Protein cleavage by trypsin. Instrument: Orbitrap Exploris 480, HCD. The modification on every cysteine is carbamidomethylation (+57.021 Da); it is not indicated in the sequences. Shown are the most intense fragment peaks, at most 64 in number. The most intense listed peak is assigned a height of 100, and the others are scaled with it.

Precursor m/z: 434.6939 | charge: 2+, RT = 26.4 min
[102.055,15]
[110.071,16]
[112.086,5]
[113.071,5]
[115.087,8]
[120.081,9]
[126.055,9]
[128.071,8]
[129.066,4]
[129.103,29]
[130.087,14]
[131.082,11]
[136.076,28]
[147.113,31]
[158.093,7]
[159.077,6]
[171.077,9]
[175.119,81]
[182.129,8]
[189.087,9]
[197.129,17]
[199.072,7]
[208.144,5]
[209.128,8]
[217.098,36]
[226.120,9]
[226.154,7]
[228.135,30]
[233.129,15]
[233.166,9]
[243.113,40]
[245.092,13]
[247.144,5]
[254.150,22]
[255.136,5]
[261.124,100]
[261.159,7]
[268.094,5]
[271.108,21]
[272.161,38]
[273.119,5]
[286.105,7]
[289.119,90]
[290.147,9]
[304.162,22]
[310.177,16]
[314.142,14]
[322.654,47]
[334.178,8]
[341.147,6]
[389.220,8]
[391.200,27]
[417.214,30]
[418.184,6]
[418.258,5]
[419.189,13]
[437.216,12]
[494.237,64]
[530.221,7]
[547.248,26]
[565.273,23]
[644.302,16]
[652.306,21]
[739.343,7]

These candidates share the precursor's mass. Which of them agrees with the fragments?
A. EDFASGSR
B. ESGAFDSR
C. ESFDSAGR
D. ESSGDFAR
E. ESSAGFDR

Option: E; peptide: ESSAGFDR. Matches among the b and y ions: 2 for A, 3 for B, 3 for C, 4 for D and 7 for E.

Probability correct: 0.99
Ions assigned: 175.119 [y1], 494.237 [y4], 565.273 [y5], 652.306 [y6], 102.055 [a1], 437.216 [y3], 189.087 [a2], 290.147 [y2], 120.081 [imm. F], 158.093 [y1-NH3], 286.105 [b3-H2O], 199.072 [b2-H2O], 739.343 [y7], 112.086 [imm. R-NH3], 273.119 [y2-NH3]